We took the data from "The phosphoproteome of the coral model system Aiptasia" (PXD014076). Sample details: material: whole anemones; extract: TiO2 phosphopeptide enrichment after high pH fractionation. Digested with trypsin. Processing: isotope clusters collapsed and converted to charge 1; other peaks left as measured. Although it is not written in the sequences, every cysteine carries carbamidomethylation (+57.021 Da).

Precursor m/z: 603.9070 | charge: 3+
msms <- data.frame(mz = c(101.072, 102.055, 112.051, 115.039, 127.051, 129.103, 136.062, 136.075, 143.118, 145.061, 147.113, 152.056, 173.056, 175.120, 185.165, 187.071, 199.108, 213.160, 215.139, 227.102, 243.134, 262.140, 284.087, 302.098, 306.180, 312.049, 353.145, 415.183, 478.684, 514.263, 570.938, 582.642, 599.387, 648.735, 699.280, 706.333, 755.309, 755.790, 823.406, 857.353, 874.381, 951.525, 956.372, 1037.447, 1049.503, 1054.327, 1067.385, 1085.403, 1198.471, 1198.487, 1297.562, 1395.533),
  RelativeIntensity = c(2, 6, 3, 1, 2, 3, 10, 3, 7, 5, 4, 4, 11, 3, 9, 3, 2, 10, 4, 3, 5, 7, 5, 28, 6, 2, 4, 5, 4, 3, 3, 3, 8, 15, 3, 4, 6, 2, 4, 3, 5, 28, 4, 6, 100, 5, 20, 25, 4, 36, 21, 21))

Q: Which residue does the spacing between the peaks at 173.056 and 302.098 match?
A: The two peaks differ by 129.042; this matches glutamate (E), residue mass 129.043.

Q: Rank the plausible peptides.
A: DGEIVLES[+79.9663]DEEHDDK [secure]

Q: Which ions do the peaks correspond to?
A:
- E immonium, 102.06
- y1-H2O, 129.10
- a2, 145.06
- y1, 147.11
- b2, 173.06
- y2, 262.14
- b3-H2O, 284.09
- b3, 302.10
- b4, 415.18
- y8-H3PO4++, 478.68
- y10++, 648.74
- y8, 1054.33
- y9-H3PO4, 1085.40
- y11-H3PO4, 1297.56
- y11, 1395.53

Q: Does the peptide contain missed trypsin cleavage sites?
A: Missed cleavages: none.

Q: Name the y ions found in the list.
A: y1, y2, y8, y10 and y11.

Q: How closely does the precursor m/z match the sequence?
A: By calculation the m/z is 603.9069, which means an error of +0.1 ppm.